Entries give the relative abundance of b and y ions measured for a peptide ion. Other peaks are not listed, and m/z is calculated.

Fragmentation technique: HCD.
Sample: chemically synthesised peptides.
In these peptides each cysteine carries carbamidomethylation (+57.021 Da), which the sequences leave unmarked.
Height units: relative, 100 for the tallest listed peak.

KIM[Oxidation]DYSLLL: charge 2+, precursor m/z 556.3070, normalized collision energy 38
132.102 100 y1
245.186 88 y2
389.222 12 b3
504.249 29 b4
667.312 12 b5
754.344 74 b6
867.428 56 b7

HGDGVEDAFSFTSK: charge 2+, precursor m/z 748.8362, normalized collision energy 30
147.113 88 y1
195.088 100 b2
234.145 59 y2
310.115 49 b3
335.193 60 y3
466.204 43 b5
482.261 20 y4
569.293 65 y5
595.247 28 b6
710.274 25 b7
716.361 30 y6
781.311 33 b8
787.398 30 y7
902.425 29 y8
928.380 37 b9
1015.412 44 b10
1031.468 44 y9
1162.480 26 b11
1187.558 33 y11
1302.585 37 y12
1350.560 18 b13
1359.606 75 y13

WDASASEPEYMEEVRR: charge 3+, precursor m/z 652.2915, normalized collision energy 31
175.119 7 y1
280.169 1 y4++
302.114 18 b2
373.151 5 b3
430.288 3 y3
460.183 1 b4
491.742 7 y7++
559.331 2 y4
604.790 54 y9++
669.311 10 y10++
688.374 1 y5
712.827 41 y11++
748.346 35 y12++
791.862 61 y13++
827.380 100 y14++
884.894 70 y15++
982.477 2 y7
1208.573 4 y9

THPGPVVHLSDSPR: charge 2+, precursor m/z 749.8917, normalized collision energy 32
175.119 2 y1
239.114 48 b2
272.172 2 y2
336.167 2 b3
359.204 18 y3
393.188 2 b4
406.206 1 y7++
455.741 2 y8++
474.231 1 y4
513.280 1 b10++
553.801 13 y10++
561.263 6 y5
582.312 10 y11++
589.309 1 b6
630.838 100 y12++
674.347 7 y6
688.378 1 b7
699.368 2 y13++
811.406 18 y7
825.437 1 b8
910.474 10 y8
938.521 1 b9
1009.543 1 y9
1106.595 7 y10
1140.580 2 b11
1163.617 9 y11
1227.612 1 b12
1260.670 59 y12

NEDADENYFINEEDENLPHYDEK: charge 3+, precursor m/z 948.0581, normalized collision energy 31
147.113 7 y1
244.093 62 b2
276.155 18 y2
359.120 39 b3
391.182 12 y3
394.682 2 y6++
430.157 8 b4
545.184 8 b5
554.246 21 y4
674.226 2 b6
691.305 11 y5
788.357 100 y6
816.345 6 y13++
872.887 5 y14++
901.441 8 y7
946.421 6 y15++
951.333 6 b8
1015.484 10 y8
1098.401 2 b9
1144.527 9 y9
1149.495 3 y18++
1242.527 8 y20++
1259.554 11 y10
1388.596 10 y11
1517.639 7 y12
1631.682 15 y13
1744.766 7 y14
1891.834 3 y15

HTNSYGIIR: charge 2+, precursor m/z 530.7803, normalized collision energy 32
175.119 36 y1
239.114 41 b2
288.203 3 y2
353.157 1 b3
401.287 1 y3
440.189 2 b4
458.309 10 y4
603.252 1 b5
621.372 10 y5
660.274 4 b6
708.404 22 y6
773.358 5 b7
822.447 86 y7
923.495 100 y8

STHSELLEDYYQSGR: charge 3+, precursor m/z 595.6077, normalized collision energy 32
175.119 7 y1
189.087 1 b2
224.119 2 y4++
232.140 10 y2
271.614 1 b5++
305.651 10 y5++
319.172 49 y3
326.146 9 b3
328.156 2 b6++
384.698 3 b7++
387.182 3 y6++
413.178 8 b4
447.231 86 y4
449.219 4 b8++
506.733 5 b9++
542.221 27 b5
565.759 1 y9++
588.264 1 b10++
610.294 100 y5
655.305 59 b6
768.389 25 b7
773.358 34 y6
888.385 39 y7
897.431 9 b8
1012.458 32 b9
1017.427 17 y8
1130.511 1 y9
1175.521 8 b10
1338.585 1 b11